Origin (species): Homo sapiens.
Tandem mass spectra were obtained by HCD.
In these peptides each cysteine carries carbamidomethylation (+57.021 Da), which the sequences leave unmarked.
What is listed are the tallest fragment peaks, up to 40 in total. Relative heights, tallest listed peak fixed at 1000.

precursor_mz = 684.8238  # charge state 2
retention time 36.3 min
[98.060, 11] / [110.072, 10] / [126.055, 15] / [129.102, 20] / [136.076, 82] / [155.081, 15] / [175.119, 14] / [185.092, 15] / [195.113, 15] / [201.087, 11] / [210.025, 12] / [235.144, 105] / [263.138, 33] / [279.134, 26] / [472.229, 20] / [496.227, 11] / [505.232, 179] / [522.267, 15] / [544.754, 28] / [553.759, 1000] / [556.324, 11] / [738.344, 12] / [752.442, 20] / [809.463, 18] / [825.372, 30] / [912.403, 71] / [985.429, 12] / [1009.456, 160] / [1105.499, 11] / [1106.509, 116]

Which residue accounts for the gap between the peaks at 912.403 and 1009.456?
Gap 97.053: proline (P), residue mass 97.053.

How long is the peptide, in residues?
Peptide length = 12 residues.

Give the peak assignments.
y10²⁺ (553.76), y9²⁺ (505.23), y9 (1009.46), y10 (1106.51), a2 (235.14), Y immonium (136.08), y8 (912.40), b2 (263.14), y7 (825.37), y10-H2O²⁺ (544.75), y2 (279.13), y4 (522.27), int. PS (185.09), int. PP (195.11), y6 (738.34), y9-H2O²⁺ (496.23)

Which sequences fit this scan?
YVPPSSTDRSPY 0.99

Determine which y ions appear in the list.
y2, y4, y6, y7, y8, y9 and y10.

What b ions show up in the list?
b2.

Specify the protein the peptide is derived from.
Mucin-1 (MUC1, P15941), residues 1218 to 1229.

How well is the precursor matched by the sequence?
Expected m/z 684.8251; deviation -2.0 ppm.